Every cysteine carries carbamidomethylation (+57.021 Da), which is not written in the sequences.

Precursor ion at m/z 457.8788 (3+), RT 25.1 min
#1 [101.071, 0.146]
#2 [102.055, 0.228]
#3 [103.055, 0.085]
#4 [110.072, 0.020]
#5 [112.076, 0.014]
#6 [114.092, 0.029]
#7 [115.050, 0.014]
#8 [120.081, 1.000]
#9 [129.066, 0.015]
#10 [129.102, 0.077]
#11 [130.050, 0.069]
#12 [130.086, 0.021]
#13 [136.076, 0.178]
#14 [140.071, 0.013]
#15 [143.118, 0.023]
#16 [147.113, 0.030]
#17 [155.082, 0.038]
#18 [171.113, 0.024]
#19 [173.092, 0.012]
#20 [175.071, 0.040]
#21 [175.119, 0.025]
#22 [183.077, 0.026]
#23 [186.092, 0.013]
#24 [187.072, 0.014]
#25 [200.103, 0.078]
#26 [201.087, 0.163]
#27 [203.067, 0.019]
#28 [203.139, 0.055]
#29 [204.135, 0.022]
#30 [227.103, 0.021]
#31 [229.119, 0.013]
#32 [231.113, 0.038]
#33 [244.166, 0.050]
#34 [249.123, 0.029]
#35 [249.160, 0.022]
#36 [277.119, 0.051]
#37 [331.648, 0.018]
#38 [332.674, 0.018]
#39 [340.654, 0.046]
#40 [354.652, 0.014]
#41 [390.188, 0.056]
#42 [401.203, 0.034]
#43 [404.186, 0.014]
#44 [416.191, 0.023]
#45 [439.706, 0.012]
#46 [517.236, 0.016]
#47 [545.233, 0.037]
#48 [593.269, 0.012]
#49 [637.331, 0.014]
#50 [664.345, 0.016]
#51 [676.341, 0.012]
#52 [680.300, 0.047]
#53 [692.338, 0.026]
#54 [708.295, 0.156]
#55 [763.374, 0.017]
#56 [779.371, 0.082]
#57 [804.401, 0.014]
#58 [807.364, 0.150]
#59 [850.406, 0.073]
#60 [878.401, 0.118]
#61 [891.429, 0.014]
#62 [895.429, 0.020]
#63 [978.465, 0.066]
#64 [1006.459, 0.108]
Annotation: [(101.07, "imm Q"), (102.06, "imm E"), (120.08, "imm F"), (136.08, "imm Y"), (143.12, "int. VA-CO"), (171.11, "int. VA"), (175.07, "a2"), (200.10, "int. AQ"), (201.09, "y2-H2O"), (203.07, "b2"), (249.12, "int. FE-CO"), (277.12, "int. FE"), (354.65, "b6++"), (404.19, "b7++"), (416.19, "b4"), (439.71, "b8++"), (517.24, "a5"), (545.23, "b5"), (680.30, "a6"), (708.30, "b6"), (779.37, "a7"), (807.36, "b7"), (850.41, "a8"), (878.40, "b8"), (978.47, "a9"), (1006.46, "b9")]
Candidate sequences: {"DSGREYVAQFEA": 0.99}
Modified residues: none; Calculated mass: 1370.6103 Da; Precursor mass error: +3.1 ppm; Share of listed intensity explained: 73%; Backbone bonds with an ion: 7 of 11; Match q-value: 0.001; Protein's organism: Equus caballus; Neutral mass: 1370.615 Da; Order taken from the database: D1-S2, G3-R4, F10-A12

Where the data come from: Sample organism: Equus caballus. Sample details: material: synovial fluid; extract: ProteoMiner depleted. Peptides were generated by digestion with trypsin. For these measurements the instrument was Q Exactive.